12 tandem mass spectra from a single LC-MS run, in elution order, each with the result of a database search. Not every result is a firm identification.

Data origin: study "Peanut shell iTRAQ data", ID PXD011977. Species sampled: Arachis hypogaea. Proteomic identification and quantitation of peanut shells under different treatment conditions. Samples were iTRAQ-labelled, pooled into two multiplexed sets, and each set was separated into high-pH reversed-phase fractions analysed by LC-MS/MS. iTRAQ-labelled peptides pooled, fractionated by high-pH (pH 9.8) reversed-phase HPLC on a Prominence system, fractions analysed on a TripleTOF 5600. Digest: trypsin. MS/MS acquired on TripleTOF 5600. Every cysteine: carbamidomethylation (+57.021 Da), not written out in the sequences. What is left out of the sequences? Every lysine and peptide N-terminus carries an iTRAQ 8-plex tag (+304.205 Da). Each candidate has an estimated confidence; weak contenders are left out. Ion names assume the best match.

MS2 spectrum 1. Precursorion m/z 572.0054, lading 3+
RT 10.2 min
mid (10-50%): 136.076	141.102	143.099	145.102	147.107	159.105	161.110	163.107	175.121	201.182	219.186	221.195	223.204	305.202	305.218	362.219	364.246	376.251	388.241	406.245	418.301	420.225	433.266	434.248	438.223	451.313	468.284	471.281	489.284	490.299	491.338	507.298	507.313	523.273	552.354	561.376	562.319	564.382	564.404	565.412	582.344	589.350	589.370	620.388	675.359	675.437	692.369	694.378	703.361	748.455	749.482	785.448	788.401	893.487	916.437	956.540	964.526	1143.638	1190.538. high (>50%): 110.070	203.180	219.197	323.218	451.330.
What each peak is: 451.313 y1, 507.313 b2, 564.404 y2, 565.412 y2 13C, 620.388 b3, 675.437 y3-NH3, 748.455 b4, 749.482 y4, 964.526 b6
Suggested sequence: TTLQTDGQLK at M+1 (highly likely)
Modified residues: only the fixed ones
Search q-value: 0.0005

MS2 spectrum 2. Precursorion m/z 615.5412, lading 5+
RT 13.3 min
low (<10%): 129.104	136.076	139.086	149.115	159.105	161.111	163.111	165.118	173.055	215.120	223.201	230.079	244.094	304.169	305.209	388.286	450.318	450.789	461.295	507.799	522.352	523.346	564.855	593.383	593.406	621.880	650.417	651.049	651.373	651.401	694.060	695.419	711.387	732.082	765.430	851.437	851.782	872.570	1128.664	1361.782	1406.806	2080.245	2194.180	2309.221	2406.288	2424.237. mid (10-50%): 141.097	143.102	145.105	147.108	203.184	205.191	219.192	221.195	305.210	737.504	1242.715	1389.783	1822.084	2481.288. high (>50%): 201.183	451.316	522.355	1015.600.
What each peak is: 136.076 Imm-Y, 173.055 internal-N[Deamidated]G, 305.210 intact tag, 450.789 b2(2+), 451.316 y1, 522.355 y2, 564.855 b4(2+), 593.383 y3, 621.880 b5(2+), 650.417 y4, 651.049 b8(3+), 694.060 b9(3+), 732.082 b10(3+), 737.504 b1, 765.430 y5, 851.437 b14(3+), 872.570 a2, 1015.600 b3, 1128.664 b4, 1242.715 b5, 1389.783 b6, 1822.084 b7, 2194.180 b10, 2309.221 b11, 2406.288 b12-H2O, 2424.237 b12, 2481.288 b13
Suggested sequence: KYDLNFKEENN[Deamidated]N[Deamidated]GAAK (about even); alternatively KYDLNFKEEN[Deamidated]NN[Deamidated]GAAK (less likely); alternatively KYDLNFKEENNN[Deamidated]GAAK at M+1 (less likely)

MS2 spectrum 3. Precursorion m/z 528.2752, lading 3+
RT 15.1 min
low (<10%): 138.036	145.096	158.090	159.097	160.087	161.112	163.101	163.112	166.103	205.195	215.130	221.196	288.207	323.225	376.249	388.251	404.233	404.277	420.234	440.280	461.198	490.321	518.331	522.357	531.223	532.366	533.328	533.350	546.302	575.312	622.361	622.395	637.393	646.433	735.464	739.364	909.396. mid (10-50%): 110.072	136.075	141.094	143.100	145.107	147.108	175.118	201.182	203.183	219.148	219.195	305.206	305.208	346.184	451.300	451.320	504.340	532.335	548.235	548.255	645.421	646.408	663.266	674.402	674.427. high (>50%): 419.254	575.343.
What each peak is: 158.090 y1-NH3, 175.118 y1, 305.208 intact tag, 346.184 y3, 419.254 b1, 490.321 a2, 518.331 b2, 531.223 y5-NH3, 548.235 y5, 575.343 b3, 663.266 y6, 674.402 b4, 909.396 y8
Suggested sequence: NVGVFVDSN[Deamidated]GNR (highly likely)
Modified residues: deamidation on N9
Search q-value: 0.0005
Source protein: Miraculin (Ahy_B05g074359, A0A444YYM6)
Species: Arachis hypogaea

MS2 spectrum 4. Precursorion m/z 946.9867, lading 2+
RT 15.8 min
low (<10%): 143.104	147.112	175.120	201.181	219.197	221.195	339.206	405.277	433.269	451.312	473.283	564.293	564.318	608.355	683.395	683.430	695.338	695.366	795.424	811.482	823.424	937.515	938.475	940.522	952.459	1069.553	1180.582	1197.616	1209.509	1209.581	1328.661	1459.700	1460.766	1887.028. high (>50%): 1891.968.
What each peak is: 175.120 y1, 339.206 internal-QPL, 405.277 a1, 433.269 b1, 473.283 y4, 564.318 b2, 683.430 y6, 695.366 b3, 811.482 y7, 823.424 b4, 940.522 y8, 952.459 b5, 1069.553 y9, 1180.582 y10-NH3, 1197.616 y10, 1328.661 y11, 1459.700 y12, 1891.968 precursor
Suggested sequence: QMMQEEQPLQVAR at M+1 (almost certain)
Modified residues: only the fixed ones
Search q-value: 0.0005

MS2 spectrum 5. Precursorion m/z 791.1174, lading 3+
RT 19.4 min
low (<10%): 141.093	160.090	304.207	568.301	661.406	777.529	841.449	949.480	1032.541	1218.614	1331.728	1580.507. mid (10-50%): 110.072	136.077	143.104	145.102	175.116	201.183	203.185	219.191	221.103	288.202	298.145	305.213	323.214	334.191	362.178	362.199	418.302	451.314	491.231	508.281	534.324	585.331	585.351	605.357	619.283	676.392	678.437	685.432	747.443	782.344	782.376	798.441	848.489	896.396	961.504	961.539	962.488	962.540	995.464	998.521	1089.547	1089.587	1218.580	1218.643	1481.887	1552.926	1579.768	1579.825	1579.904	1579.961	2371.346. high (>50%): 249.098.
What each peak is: 305.213 intact tag, 451.314 y1, 534.324 b3, 605.357 b4, 661.406 y3-NH3, 676.392 b5, 678.437 y3, 747.443 b6, 777.529 y4, 848.489 b7
Suggested sequence: ASAAAATTTQVDEAVQVK at M+2 (more likely than not)

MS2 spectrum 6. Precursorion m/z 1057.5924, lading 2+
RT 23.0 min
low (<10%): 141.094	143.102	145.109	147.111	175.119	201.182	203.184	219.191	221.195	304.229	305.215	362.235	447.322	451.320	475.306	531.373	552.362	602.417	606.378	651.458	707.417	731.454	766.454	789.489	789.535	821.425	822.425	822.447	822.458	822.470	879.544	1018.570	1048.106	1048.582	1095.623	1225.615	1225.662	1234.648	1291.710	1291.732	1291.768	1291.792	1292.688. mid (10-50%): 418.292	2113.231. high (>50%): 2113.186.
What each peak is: 418.292 b1, 451.320 y1, 552.362 y2, 606.378 b3, 707.417 b4, 766.454 y4, 822.447 b5, 879.544 y5, 1018.570 b7, 1048.106 precursor-H2O(2+), 1048.582 precursor-NH3(2+), 1095.623 y7, 1234.648 b9, 1291.732 y9, 2113.186 precursor
Suggested sequence: ITSTDPVTDIDVTK at M+1 (almost certain)
Modified residues: only the fixed ones
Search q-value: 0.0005
Source protein: HP domain-containing protein (Ahy_A04g020442, A0A445DHP5)
Species: Arachis hypogaea

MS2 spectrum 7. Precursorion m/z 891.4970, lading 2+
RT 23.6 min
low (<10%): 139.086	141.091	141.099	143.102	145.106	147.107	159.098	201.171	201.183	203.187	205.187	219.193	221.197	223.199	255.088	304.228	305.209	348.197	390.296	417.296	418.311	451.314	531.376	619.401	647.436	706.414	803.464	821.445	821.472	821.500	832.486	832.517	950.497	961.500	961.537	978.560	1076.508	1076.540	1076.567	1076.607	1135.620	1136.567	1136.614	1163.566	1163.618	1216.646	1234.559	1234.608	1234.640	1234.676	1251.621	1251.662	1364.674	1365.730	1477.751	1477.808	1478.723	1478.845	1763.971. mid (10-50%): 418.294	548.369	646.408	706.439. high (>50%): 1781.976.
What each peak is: 390.296 a1, 418.294 b1, 451.314 y1, 531.376 b2, 548.369 y2, 619.401 y3, 646.408 b3, 706.439 y4, 803.464 y5-H2O, 821.472 y5, 832.486 b4, 950.497 y6, 961.537 b5, 1076.567 b6, 1136.567 y7, 1163.566 b7, 1234.608 y8-NH3, 1234.640 b8, 1251.621 y8, 1364.674 y9, 1781.976 precursor
Suggested sequence: IIDWEN[Deamidated]SAPK (almost certain)
Modified residues: deamidation on N6
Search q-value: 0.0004
Source protein: Aconitate hydratase (Ahy_Scaffold1g107159, A0A444WUR2)
Species: Arachis hypogaea

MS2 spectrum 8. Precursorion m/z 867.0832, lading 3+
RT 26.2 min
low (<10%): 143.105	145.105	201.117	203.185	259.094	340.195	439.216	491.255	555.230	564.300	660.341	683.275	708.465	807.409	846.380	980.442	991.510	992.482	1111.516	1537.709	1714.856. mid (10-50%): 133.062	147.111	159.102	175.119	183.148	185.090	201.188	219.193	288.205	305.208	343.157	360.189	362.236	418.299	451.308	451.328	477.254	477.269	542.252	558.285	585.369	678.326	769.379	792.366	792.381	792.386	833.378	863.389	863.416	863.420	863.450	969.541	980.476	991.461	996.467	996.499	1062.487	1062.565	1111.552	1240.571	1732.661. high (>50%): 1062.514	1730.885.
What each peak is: 133.062 y1, 343.157 y4-NH3, 360.189 y4, 362.236 b1, 477.254 b2, 558.285 y6, 564.300 b3, 678.326 b4, 769.379 y15(2+), 792.381 b5, 846.380 b6-NH3, 863.416 b6, 991.461 b7, 996.499 y10, 1062.514 b8, 1111.516 y11, 1240.571 y12, 1537.709 y15
Suggested sequence: GN[Deamidated]SNNAQAPSIEDPGHFPTLGGN (highly likely)
Modified residues: deamidation on N2
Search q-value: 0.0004

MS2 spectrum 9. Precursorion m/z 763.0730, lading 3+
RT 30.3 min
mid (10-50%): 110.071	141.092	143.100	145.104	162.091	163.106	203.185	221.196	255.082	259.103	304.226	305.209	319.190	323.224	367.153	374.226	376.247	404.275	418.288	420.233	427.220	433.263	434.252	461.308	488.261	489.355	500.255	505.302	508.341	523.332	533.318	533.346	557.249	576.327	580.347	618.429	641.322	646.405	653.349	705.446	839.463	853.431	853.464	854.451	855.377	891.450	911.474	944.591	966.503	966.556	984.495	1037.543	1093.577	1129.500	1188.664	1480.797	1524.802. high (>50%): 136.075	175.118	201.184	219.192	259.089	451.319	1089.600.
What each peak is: nothing assigned
Suggested sequence: unidentified

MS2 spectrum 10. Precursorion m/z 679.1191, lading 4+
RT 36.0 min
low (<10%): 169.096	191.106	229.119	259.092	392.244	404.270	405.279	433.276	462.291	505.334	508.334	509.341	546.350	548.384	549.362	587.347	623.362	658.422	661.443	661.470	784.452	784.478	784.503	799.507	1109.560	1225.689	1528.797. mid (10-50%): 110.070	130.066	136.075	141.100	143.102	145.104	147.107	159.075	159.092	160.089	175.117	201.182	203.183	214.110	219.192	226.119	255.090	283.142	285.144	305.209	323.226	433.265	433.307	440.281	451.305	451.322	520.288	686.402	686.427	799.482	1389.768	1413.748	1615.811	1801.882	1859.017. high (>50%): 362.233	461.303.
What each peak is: 159.092 Imm-W, 175.117 y1, 305.209 intact tag, 362.233 b1, 433.307 a2, 461.303 b2, 520.288 y4, 658.422 a4, 686.402 b4, 799.507 b5, 1225.689 y7, 1413.748 y9, 1528.797 y10, 1615.811 y11, 1801.882 y13
Suggested sequence: GVPQLLDASN[Deamidated]GMWSKPTFR (highly likely)
Modified residues: deamidation on N10
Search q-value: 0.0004

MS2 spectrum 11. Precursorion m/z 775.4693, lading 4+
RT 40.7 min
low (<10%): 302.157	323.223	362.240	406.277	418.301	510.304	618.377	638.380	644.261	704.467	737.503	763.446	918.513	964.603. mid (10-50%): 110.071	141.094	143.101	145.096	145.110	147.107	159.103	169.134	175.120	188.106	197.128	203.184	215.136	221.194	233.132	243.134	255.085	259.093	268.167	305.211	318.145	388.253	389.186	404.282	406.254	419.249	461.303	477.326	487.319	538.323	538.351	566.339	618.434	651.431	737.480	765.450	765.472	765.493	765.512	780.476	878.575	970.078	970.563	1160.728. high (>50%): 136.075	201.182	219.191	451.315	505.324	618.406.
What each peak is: 268.167 internal-PVA, 305.211 intact tag, 406.254 b1, 451.315 y1, 477.326 a2, 487.319 b2-H2O, 505.324 b2, 538.351 y2, 618.406 b3, 651.431 y3, 737.480 a4, 763.446 y4-NH3, 765.472 b4, 780.476 y4, 878.575 b5, 964.603 y6, 970.078 b12(2+), 1160.728 y8
Suggested sequence: TVLFLQNDGTLKPVAIELSK (almost certain)
Modified residues: only the fixed ones
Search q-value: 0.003

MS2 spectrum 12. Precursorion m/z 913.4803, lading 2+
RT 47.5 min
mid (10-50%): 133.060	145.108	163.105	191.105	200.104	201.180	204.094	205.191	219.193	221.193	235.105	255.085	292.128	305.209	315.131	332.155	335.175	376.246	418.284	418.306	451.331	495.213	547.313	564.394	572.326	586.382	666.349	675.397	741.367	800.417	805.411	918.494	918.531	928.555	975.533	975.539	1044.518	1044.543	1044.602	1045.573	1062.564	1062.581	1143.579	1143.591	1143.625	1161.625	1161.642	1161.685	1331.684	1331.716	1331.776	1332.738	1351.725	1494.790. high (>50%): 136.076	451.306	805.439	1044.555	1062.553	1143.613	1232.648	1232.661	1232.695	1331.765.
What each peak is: 133.060 y1, 136.076 Imm-Y, 200.104 internal-AGA, 204.094 y2, 292.128 internal-YAG, 305.209 intact tag, 315.131 y4-NH3, 332.155 y4, 495.213 y5, 805.411 b4, 918.494 b5, 975.533 b6, 1044.555 b7-H2O, 1062.564 b7, 1143.625 b8-H2O, 1161.625 b8, 1232.661 b9, 1331.716 b10, 1494.790 b11
Suggested sequence: IEEELGSVAVYAGAN (almost certain)
Modified residues: only the fixed ones
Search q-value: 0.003
Source protein: phosphopyruvate hydratase (Ahy_A06g027922, A0A445CQ67)
Species: Arachis hypogaea
Specificity: one end was not made by the enzyme